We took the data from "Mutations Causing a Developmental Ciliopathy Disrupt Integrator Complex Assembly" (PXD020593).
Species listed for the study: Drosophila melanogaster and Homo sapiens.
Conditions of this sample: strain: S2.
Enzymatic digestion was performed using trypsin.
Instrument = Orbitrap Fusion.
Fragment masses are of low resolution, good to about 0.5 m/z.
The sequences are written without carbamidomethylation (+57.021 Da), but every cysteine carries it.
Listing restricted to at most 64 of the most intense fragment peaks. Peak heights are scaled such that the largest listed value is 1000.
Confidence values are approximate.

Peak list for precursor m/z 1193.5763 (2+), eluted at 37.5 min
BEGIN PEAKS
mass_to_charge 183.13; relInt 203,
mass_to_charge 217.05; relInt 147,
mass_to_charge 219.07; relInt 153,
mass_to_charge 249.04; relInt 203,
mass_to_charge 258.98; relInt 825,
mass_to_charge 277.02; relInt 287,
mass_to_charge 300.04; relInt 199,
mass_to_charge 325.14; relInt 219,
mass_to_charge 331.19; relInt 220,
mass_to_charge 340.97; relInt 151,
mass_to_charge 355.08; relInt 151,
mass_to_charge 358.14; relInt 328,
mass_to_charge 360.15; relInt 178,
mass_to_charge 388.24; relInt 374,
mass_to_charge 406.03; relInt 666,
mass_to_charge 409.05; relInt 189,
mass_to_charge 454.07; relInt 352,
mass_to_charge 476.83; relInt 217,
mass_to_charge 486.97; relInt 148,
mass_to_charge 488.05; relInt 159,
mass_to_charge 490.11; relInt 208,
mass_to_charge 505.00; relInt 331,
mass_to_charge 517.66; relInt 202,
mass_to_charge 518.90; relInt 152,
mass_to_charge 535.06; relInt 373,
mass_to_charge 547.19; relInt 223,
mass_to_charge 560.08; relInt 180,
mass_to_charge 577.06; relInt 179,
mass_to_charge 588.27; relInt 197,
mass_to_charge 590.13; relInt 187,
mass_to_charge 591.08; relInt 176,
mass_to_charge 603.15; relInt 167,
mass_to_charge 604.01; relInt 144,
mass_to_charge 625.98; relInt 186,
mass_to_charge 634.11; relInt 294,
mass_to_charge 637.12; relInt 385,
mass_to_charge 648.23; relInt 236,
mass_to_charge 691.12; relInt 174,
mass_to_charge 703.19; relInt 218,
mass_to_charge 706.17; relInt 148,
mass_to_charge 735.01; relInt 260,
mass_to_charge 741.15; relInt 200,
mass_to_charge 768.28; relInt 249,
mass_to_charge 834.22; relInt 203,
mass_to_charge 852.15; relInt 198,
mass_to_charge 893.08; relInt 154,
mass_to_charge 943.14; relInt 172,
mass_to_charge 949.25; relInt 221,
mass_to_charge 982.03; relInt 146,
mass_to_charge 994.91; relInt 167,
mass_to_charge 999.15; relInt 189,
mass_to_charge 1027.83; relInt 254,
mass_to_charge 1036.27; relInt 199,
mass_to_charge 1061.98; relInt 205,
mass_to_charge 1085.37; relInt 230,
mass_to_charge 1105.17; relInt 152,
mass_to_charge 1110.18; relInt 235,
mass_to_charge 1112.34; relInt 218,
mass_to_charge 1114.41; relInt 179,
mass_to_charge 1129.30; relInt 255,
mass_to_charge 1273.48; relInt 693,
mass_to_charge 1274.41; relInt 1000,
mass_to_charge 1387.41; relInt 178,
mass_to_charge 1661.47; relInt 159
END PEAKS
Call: EFEEVSMFLPQVESSVTDLAK via the M+1 peak
Reliability: 80%
Also possible: EFEEVSMFLPQ(deam)VESSVTDLAK (10%)
A deamidated peptide is hard to tell from a heavier isotope of the unmodified one.
From protein: Nucleolar protein 56 (Nop56, Q8IGT5)
Organism: Drosophila melanogaster
Observed mass: 2385.138 Da (M+1 peak)
Peak labels under the best match: 258.98 b2-H2O+, 1273.48 y12+, 406.03 b3+, 637.12 y12++, 535.06 b4+, 634.11 b5+, 277.02 b2+, 547.19 y5+, 949.25 y9+, 331.19 y3+, 1112.34 b9+, 703.19 b6-H2O+, 249.04 a2+, 834.22 b7-H2O+, 852.15 b7+, 999.15 b8+